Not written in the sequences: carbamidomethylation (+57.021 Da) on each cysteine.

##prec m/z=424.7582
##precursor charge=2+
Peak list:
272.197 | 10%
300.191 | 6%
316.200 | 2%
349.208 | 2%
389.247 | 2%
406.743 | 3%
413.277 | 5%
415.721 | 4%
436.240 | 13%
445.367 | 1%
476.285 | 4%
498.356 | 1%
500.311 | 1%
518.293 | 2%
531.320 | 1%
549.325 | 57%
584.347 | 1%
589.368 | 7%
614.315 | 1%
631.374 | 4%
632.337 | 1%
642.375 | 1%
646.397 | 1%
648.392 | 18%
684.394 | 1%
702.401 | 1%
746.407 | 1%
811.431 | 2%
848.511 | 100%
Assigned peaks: 349.208 y3 | 436.240 y4 | 549.325 y5 | 648.392 y6 | 300.191 b2 | 413.277 b3 | 500.311 b4 | 702.401 b6 | 531.320 y5-H2O | 631.374 y6-NH3 | 684.394 b6-H2O | 272.197 a2 | 848.511 parent
Best match: K[Lactyl]VISTTK
Confidence: likely
Runners-up: K[Lactyl]VLSTTK - long shot
Precursor neutral mass: 847.502 Da

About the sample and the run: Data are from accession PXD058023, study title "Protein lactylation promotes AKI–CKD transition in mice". The analysed material came from Mus musculus. The digest was prepared with trypsin. MS used: timsTOF Pro. Fragment m/z values are singly charged equivalents where a charge could be assigned, and as recorded otherwise.